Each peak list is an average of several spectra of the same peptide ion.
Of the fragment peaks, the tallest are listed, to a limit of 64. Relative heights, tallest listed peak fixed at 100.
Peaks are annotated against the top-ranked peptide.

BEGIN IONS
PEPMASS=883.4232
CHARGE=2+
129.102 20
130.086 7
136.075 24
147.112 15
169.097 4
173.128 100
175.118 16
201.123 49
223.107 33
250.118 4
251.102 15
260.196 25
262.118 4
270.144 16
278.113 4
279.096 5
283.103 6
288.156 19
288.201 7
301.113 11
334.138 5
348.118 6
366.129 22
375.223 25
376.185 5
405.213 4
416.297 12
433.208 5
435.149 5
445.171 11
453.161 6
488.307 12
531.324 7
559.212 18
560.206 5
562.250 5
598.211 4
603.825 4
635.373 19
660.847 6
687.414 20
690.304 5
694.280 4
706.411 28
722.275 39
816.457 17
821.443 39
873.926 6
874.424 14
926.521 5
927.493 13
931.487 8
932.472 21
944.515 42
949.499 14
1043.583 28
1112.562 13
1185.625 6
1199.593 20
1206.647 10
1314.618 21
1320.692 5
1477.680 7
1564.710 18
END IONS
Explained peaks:
imm. Y 136.075
y1 175.118
y2 288.201
int(FGE) 334.138
y3 416.297
b4 445.171
y4 531.324
y10 2+ 603.825
y6 687.414
y7 816.457
precursor-H2O 2+ 874.424
y8-NH3 927.493
y8 944.515
y9 1043.583
y10 1206.647
Best match: Q[Gln->pyro-Glu]FGEN[Deamidated]YVQEGVDKIR
Probability correct: 99%
Modified residues: cyclisation to pyroglutamate on Q1 and deamidation on N5
Theoretical neutral mass: 1764.8319 Da
Backbone bonds with an ion: 10 of 14
Taxon: Escherichia coli
Order taken from the database: Q1-E4, G10-V11

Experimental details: Biological source: Escherichia coli. Fragmentation technique: HCD.